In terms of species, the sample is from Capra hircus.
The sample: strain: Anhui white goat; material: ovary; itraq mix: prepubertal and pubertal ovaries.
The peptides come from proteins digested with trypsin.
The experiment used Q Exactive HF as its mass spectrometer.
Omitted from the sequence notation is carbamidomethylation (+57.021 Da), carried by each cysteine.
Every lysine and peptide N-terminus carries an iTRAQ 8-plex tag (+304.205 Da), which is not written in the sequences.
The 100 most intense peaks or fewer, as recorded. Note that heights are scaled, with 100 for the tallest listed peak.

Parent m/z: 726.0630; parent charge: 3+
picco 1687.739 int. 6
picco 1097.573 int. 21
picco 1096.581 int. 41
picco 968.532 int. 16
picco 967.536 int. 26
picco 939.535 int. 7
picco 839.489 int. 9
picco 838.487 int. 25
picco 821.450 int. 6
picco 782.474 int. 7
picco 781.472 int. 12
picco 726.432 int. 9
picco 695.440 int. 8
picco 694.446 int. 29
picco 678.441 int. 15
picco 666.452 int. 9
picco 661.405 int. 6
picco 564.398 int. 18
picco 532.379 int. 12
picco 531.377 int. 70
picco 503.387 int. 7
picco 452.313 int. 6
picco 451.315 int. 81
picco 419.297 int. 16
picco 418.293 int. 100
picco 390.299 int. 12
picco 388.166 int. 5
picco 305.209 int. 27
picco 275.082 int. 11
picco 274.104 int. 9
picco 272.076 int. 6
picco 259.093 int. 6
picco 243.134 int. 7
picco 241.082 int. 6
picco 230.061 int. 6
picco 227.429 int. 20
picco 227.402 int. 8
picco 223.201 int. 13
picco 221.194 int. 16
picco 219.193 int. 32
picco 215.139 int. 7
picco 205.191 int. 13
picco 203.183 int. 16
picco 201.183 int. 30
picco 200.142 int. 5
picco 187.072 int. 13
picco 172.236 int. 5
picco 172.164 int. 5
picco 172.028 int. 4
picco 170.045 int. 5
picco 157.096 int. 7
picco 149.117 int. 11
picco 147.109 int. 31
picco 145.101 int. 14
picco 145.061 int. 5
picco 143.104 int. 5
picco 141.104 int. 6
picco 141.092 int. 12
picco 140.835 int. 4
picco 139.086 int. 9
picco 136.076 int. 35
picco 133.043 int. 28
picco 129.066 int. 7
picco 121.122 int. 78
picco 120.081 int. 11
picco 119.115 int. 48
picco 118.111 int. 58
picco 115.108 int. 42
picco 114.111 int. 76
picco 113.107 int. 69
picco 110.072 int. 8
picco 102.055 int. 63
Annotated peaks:
y1: 451.32
y2: 564.40
y3: 678.44
b1: 418.29
b2: 531.38
b3: 694.45
b4: 781.47
b5: 838.49
b6: 967.54
b7: 1096.58
y4-NH3: 821.45
a1: 390.30
a2: 503.39
a3: 666.45
a6: 939.54
SG internal: 145.06
GE internal: 187.07
EL-CO internal: 215.14
EL internal: 243.13
SGE internal: 274.10
Imm-E: 102.06
Imm-C(cam): 133.04
Imm-Y: 136.08
whole tag: 305.21
reporter: 113.11
reporter: 114.11
reporter: 115.11
reporter: 118.11
reporter: 119.12
reporter: 121.12
b1 isotope: 419.30
y1 isotope: 452.31
b2 isotope: 532.38
b4 isotope: 782.47
b5 isotope: 839.49
b6 isotope: 968.53
Best hit: IIYSGEELECNLK (99%)
PTMs: only the fixed ones; Molecular formula: C82[13C]14H158N22[15N]2O30S; Calculated monoisotopic mass: 2175.1707 Da; Cleavages seen: 10 of 12; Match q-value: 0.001; Neutral mass: 2175.167 Da; Order not shown by the fragments: L8-C10